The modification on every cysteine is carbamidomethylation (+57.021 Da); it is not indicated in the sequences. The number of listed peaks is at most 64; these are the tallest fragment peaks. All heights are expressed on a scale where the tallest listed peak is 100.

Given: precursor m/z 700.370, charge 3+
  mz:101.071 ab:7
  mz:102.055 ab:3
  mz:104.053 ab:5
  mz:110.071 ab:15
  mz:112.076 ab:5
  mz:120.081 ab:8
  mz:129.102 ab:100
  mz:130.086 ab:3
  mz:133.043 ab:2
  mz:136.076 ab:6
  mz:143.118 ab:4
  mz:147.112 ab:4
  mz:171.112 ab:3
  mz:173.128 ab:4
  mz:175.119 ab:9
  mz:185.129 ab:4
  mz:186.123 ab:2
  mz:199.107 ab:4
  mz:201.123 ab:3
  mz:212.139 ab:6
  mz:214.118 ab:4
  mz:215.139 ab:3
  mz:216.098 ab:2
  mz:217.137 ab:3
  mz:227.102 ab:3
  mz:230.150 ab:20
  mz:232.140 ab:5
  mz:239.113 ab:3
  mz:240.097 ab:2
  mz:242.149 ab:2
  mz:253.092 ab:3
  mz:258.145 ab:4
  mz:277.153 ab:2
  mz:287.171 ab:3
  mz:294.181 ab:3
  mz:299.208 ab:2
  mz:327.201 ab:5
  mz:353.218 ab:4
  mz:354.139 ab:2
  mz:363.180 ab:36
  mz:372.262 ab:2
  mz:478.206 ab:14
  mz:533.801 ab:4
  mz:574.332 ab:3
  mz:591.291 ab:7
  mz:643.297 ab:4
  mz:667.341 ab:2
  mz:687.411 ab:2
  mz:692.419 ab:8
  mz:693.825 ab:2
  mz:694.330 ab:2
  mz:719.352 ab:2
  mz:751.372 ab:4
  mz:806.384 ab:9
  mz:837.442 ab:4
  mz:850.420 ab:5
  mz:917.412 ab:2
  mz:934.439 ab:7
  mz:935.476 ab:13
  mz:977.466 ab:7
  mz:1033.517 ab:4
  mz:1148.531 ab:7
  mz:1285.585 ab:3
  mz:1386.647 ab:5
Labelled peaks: y3 363.180, b2 230.150, imm(H) 110.071, y4 478.206, y17^2 935.476, y1 175.119, y7 806.384, imm(Q) 101.071, y5 591.291, y10 1148.531, y8 934.439, b2-18 212.139, y12 1386.647, imm(M) 104.053, y15^2 850.420, y2 232.140, internal GLS 258.145, internal GL-28 143.118, y9 1033.517, internal LS-28 173.128, y11^2 643.297, b10^2 533.801, internal LT 215.139, internal GL 171.112, b3 287.171, y11 1285.585, b11-18^2 574.332, internal LS 201.123, internal TH 239.113, internal HD 253.092, y12^2 iso1 694.330, internal QS 216.098, internal THD 354.139, y6 719.352, internal KGL 299.208, internal QL 242.149, y8-17 917.412, y12^2 693.825, internal KG 186.123
Possible sequences:
1. TKGLSILTHDVQSQLN[Deamidated]MGR | 99%
PTMs: deamidation on N16
Elemental formula: C88H151N27O30S
Matched intensity: 55%
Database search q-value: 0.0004
Protein match: Talin rod domain-containing protein 1 (TLNRD1, Q9H1K6)
Protein positions: 86-104
Organism: Homo sapiens
Measured neutral mass: 2098.088 Da
Order not fixed by the main ion series: T1-K2, S5-L7

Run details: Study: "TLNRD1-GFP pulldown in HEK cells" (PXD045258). The analysed material came from Homo sapiens. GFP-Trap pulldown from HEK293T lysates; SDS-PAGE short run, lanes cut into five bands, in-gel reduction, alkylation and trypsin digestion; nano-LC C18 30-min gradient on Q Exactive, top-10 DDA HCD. The sample: strain: HEK293T; material: cell lysate; genotype: transient expression of GFP-TLNRD1; treatment: GFP-TLNRD1 bait; medium: DMEM with 10% fetal bovine serum; extract: GFP-Trap pulldown. The proteins had been digested by trypsin. MS/MS on Orbitrap Fusion Lumos, fragmentation by HCD.